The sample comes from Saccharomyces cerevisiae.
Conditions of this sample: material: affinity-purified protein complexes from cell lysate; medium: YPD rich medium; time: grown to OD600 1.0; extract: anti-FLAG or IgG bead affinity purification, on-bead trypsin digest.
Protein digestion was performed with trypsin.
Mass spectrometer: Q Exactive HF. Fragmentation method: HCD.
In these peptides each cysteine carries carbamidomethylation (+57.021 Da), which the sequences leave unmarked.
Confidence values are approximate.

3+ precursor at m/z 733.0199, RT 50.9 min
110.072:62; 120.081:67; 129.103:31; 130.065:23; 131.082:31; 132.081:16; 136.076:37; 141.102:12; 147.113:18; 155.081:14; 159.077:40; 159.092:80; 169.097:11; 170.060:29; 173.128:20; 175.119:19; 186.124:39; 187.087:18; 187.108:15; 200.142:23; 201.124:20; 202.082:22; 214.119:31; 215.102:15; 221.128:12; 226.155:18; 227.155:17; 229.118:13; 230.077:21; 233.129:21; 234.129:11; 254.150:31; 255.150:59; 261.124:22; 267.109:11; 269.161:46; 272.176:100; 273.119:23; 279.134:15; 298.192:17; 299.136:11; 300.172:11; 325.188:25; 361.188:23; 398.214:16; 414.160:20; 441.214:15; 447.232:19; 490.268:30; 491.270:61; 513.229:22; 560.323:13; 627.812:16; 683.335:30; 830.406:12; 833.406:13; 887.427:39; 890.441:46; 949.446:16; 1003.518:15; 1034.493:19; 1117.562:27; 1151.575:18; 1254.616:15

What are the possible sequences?
WIDVENWHNLGGSEIGTNR 99%

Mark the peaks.
175.119 (y1), 447.232 (y4), 560.323 (y5), 833.406 (y8), 890.441 (y9), 1003.518 (y10), 1117.562 (y11), 1254.616 (y12), 627.812 (y12^2), 949.446 (y17^2), 300.172 (b2), 272.176 (a2), 202.082 (GGS internal), 273.119 (GTN internal), 110.072 (H immonium), 159.092 (W immonium)

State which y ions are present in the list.
y1, y4, y5, y8, y9, y10, y11, y12 and y17.

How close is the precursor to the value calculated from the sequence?
The m/z should be 733.0189 in theory, so the error is +1.4 ppm.